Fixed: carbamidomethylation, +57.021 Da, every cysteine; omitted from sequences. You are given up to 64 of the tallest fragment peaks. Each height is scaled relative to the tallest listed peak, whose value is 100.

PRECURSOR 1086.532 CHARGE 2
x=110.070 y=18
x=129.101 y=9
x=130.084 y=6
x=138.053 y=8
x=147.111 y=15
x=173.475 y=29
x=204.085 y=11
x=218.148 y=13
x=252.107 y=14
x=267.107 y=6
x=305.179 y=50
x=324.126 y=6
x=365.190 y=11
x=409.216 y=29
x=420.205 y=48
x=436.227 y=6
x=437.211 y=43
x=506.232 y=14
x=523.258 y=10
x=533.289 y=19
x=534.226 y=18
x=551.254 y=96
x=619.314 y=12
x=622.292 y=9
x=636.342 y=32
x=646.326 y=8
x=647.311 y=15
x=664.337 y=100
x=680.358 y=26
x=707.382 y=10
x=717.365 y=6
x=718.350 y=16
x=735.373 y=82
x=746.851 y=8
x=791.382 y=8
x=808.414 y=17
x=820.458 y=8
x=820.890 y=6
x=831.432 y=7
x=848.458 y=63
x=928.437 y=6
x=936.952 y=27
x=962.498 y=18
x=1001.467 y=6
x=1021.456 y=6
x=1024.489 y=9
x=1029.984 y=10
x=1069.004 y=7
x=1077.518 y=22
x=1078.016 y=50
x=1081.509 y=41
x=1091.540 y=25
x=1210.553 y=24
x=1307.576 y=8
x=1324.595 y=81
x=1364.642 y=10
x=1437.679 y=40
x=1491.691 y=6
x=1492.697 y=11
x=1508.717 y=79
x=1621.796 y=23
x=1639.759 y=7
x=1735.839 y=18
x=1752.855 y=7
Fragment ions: y1 = 147.111, y2 = 218.148, y3 = 305.179, y4 = 420.205, y5 = 533.289, y6 = 680.358, y7 = 808.414, y9 = 1024.489, y10 = 1081.509, y11 = 1210.553, y12 = 1324.595, y13 = 1437.679, y14 = 1508.717, y15 = 1621.796, y16 = 1735.839, y17 2+ = 936.952, y18 2+ = 1001.467, y19 2+ = 1029.984, b4 = 437.211, b5 = 551.254, b6 = 664.337, b7 = 735.373, b8 = 848.458, b9 = 962.498, b10 = 1091.540, b13 = 1364.642, b14 = 1492.697, b14 2+ = 746.851, b15 = 1639.759, b16 = 1752.855, y1-H2O = 129.101, y1-NH3 = 130.084, y7-NH3 = 791.382, y12-NH3 = 1307.576, y14-NH3 = 1491.691, y17-NH3 2+ = 928.437, b5-NH3 = 534.226, b6-H2O = 646.326, b6-NH3 = 647.311, b7-H2O = 717.365, b7-NH3 = 718.350, b8-NH3 = 831.432, a4 = 409.216, a5 = 523.258, a6 = 636.342, a7 = 707.382, a8 = 820.458, parent-H2O 2+ = 1077.518, parent-NH3 2+ = 1078.016, int HN = 252.107, int EH = 267.107, int GEH = 324.126, int HNI = 365.190, int HNIA = 436.227, immonium H = 110.070
Hits: {"LGEHNIAINEGSEQFIDSAK": "high"}
Theoretical neutral mass: 2171.0495 Da
Intensity explained: 93%
Protein match: trypsin (ROHU_005027, A0A498NBA2)
Residues: 70-89

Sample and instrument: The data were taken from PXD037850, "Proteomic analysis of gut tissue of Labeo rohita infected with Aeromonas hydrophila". This one is from Labeo rohita. The sample: material: intestine tissue; treatment: vehicle (PBS injection); time: 48 hours post infection. Proteins were cut into peptides with trypsin. How were the spectra acquired? On Orbitrap Fusion, using HCD.